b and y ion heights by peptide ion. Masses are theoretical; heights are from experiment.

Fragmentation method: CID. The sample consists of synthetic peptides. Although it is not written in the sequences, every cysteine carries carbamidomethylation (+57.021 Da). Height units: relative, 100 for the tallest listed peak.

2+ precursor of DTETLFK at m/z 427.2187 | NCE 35
147.113 6 y1
217.082 32 b2
294.181 18 y2
346.124 4 b3
369.705 5 y6++
407.265 7 y3
447.172 3 b4
508.313 31 y4
560.256 4 b5
637.356 100 y5
707.325 9 b6

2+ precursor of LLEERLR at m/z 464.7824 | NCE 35
175.119 33 y1
227.175 24 b2
287.177 100 y4++
288.203 20 y2
351.698 19 y5++
356.218 6 b3
377.727 2 b6++
408.240 29 y6++
444.304 28 y3
485.261 4 b4
573.347 12 y4
641.362 22 b5
702.389 24 y5
754.446 31 b6
815.473 4 y6

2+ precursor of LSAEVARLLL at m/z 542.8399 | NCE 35
201.123 3 b2
245.186 6 y2
358.270 4 y3
364.208 3 b7++
401.203 6 b4
407.263 9 y7++
420.751 36 b8++
442.782 3 y8++
477.293 100 b9++
486.298 4 y9++
500.271 11 b5
514.371 15 y4
571.309 4 b6
585.408 17 y5
684.477 10 y6
727.410 9 b7
813.519 4 y7
840.494 34 b8
884.556 8 y8
953.578 14 b9
971.588 1 y9

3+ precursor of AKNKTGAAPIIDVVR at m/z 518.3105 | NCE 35
175.119 6 y1
272.166 2 b5++
274.187 4 y2
300.677 1 b6++
301.187 4 y5++
314.182 2 b3
336.195 3 b7++
357.729 6 y6++
371.714 9 b8++
373.256 23 y3
406.255 89 y7++
420.240 9 b9++
442.277 8 b4
476.782 24 b10++
477.293 10 y9++
488.283 49 y4
505.803 29 y10++
533.324 8 b11++
543.325 2 b5
556.327 8 y11++
590.838 16 b12++
600.346 16 b6
601.367 100 y5
620.375 3 y12++
640.372 8 b13++
671.383 27 b7
677.396 3 y13++
689.906 4 b14++
714.451 21 y6
741.444 3 y14++
742.421 49 b8
811.504 40 y7
882.541 1 y8
952.557 4 b10
953.578 2 y9

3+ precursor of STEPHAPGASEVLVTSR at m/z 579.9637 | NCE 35
175.119 2 y1
189.087 2 b2
262.151 6 y2
288.179 6 y5++
318.130 2 b3
337.713 12 y6++
363.199 39 y3
402.235 3 y7++
415.182 2 b4
424.698 3 b9++
445.751 4 y8++
462.267 100 y4
468.215 8 b10++
481.269 1 y9++
509.780 3 y10++
532.736 86 b11++
552.241 4 b5
558.306 20 y11++
575.351 56 y5
593.825 3 y12++
623.278 7 b6
638.812 100 b13++
662.354 2 y13++
674.420 57 y6
688.346 45 b14++
710.881 24 y14++
738.870 16 b15++
775.402 23 y15++
777.353 2 b8
782.386 4 b16++
803.462 8 y7
848.390 10 b9
890.494 2 y8
935.422 6 b10
1064.464 19 b11
1163.533 7 b12

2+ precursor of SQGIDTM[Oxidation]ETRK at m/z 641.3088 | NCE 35
216.098 17 b2
273.119 26 b3
340.673 4 y5++
386.203 13 b4
404.262 13 y3
448.711 4 y7++
501.230 39 b5
505.253 9 y8++
533.304 100 y4
568.256 13 b10++
597.793 22 y10++
602.278 9 b6
680.340 9 y5
749.313 13 b7
781.387 61 y6
878.356 13 b8
896.414 61 y7
1009.498 9 y8
1066.520 57 y9
1135.505 9 b10

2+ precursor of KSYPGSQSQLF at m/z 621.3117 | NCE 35
216.134 3 b2
279.170 15 y2
379.198 51 b3
407.229 2 y3
476.250 3 b4
482.230 7 b9++
494.261 7 y4
533.272 3 b5
538.772 100 b10++
709.352 2 y6
748.362 12 b7
766.373 3 y7
835.394 4 b8
863.426 96 y8
963.453 29 b9
1026.489 6 y9
1076.537 14 b10